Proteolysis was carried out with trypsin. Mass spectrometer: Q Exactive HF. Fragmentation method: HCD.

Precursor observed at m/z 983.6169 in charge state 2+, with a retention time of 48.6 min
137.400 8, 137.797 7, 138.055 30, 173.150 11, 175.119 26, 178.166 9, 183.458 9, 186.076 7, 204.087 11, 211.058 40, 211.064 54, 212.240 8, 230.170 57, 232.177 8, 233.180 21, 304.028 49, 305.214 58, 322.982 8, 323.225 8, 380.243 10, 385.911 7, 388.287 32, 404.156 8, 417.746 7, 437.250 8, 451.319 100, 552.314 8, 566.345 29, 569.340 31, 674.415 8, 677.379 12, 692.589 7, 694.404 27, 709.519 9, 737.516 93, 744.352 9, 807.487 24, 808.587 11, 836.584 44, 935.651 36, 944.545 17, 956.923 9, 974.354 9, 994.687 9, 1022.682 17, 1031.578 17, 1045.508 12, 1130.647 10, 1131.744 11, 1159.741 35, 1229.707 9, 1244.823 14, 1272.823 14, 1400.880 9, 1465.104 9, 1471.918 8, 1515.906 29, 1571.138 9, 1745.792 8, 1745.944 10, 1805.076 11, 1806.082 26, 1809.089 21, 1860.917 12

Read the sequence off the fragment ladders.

Given a precursor m/z of 983.6169 and a charge of 2+, the neutral mass equals 1965.219 Da.

For the y series, read from the C-terminus and start from water plus a proton (19.018):
y1 451.319: +432.301 = K(+304.21)
y2 566.345: +115.026 = D
y3 694.404: +128.059 = Q
y4 807.487: +113.083 = L/I
y5 944.545: +137.058 = H
y6 1031.578: +87.033 = S
y7 1130.647: +99.069 = V
y8 1229.707: +99.060 = V
Mass difference, last y ion to MH+: 736.52 = K(+304.21) with the terminal +304.21

The b-ion series, read from the N-terminus, with a start of 1.007 (one proton):
b1 737.516: +736.509 = K(+304.21) with the terminal +304.21
b2 836.584: +99.068 = V
b3 935.651: +99.067 = V
b4 1022.682: +87.031 = S
b5 1159.741: +137.059 = H
b6 1272.823: +113.082 = L/I
b7 1400.880: +128.057 = Q
b8 1515.906: +115.026 = D
How far from the last b ion to MH+ minus water? 432.31 = K(+304.21)

Sequence matched: [TMTpro]-K[TMTpro]VVSHLQDK[TMTpro] (theoretical mass 1965.219 Da). The masses do not tell L from I, so that choice is not read from the ladders.

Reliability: 0.99
Marked peaks: whole tag at 305.21; internal VSHL at 437.25; y1 at 451.32; y2 at 566.35; y3-NH3 at 677.38; y3 at 694.40; a1 at 709.52; b1 at 737.52; y4 at 807.49; a2 at 808.59; b2 at 836.58; b3 at 935.65; y5 at 944.55; a4 at 994.69; b4 at 1022.68; y6 at 1031.58; y7 at 1130.65; a5 at 1131.74; b5 at 1159.74; y8 at 1229.71; a6 at 1244.82; b6 at 1272.82; b7 at 1400.88; b8 at 1515.91